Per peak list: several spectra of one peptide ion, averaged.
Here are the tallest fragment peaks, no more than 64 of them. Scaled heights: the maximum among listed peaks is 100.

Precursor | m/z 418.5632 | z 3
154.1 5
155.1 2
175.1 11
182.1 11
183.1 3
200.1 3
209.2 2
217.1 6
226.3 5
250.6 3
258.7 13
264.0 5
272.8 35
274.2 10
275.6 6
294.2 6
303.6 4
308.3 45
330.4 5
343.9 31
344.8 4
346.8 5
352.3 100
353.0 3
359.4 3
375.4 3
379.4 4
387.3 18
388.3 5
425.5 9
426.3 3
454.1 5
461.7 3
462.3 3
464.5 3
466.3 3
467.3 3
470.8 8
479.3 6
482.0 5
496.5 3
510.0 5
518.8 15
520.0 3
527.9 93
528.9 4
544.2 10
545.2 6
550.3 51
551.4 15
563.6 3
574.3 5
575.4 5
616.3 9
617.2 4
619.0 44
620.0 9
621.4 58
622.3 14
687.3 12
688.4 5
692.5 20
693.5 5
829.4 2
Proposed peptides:
- QAPQHAAYLVR - 99%
PTMs: none | Cleavages seen: 9 of 10 | Taxon: Escherichia coli
Fragment annotation: 175.1 -> y(1), 182.1 -> b(2)-H2O, 200.1 -> b(2), 272.8 -> b(5)-H2O++, 274.2 -> y(2), 308.3 -> b(6)-H2O++, 343.9 -> b(7)-H2O++, 352.3 -> y(9)+++, 387.3 -> y(3), 388.3 -> y(3) iso1, 425.5 -> b(8)-H2O++, 479.3 -> y(8)++, 527.9 -> y(9)++, 544.2 -> b(5)-H2O, 550.3 -> y(4), 551.4 -> y(4) iso1, 616.3 -> b(6)-NH3, 617.2 -> b(6)-NH3 iso1, 621.4 -> y(5), 622.3 -> y(5) iso1, 687.3 -> b(7)-NH3, 688.4 -> b(7)-NH3 iso1, 692.5 -> y(6), 693.5 -> y(6) iso1, 829.4 -> y(7)

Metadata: In terms of species, the sample is from Escherichia coli. Dissociation method: CID. Fragment m/z values are accurate only to about 0.5.